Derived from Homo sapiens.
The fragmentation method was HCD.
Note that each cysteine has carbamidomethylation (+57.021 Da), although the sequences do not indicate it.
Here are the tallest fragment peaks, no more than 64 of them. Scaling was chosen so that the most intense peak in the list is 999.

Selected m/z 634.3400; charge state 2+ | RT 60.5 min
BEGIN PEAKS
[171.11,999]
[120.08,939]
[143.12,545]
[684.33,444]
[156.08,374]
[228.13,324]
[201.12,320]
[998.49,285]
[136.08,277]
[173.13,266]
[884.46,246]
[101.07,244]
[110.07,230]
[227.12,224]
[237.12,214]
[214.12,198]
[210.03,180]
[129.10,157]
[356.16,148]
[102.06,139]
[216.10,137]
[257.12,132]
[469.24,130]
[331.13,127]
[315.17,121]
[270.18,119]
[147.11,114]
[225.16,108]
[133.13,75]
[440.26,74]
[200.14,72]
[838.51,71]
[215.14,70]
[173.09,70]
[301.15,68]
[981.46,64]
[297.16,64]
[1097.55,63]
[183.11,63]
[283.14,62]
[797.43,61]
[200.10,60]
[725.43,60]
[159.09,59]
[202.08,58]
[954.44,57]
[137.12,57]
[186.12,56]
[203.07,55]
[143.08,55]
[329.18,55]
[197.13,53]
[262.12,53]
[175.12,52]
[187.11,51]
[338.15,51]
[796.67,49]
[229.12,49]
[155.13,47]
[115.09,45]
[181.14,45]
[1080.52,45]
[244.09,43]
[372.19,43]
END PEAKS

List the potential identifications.
* VAVNSLSQLEAH (0.99)

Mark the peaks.
imm(Q) at 101.07 | imm(E) at 102.06 | imm(H) at 110.07 | a2 at 143.12 | y1 at 156.08 | b2 at 171.11 | int(SL-CO) at 173.13 | int(SL-H2O) at 183.11 | int(VN-CO) at 186.12 | int(SL) at 201.12 | int(NS) at 202.08 | int(VN) at 214.12 | int(SQ) at 216.10 | y2 at 227.12 | b3 at 270.18 | int(VNS-H2O) at 283.14 | int(NSL-H2O) at 297.16 | int(VNS) at 301.15 | int(NSL) at 315.17 | int(LSQ) at 329.18 | y3-H2O at 338.15 | y3 at 356.16 | int(AVNS) at 372.19 | y4 at 469.24 | y6 at 684.33 | y7 at 797.43 | y8 at 884.46 | y9-NH3 at 981.46 | y9 at 998.49 | y10-NH3 at 1080.52 | y10 at 1097.55

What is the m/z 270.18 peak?
At m/z 270.18: b3, corresponding to the first 3 residues (VAV), charge 1+.

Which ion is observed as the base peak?
The identity of the m/z 171.11 peak is b2: the first 2 residues (VA), charge 1+.

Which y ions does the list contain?
y1, y2, y3, y4, y6, y7, y8, y9 and y10.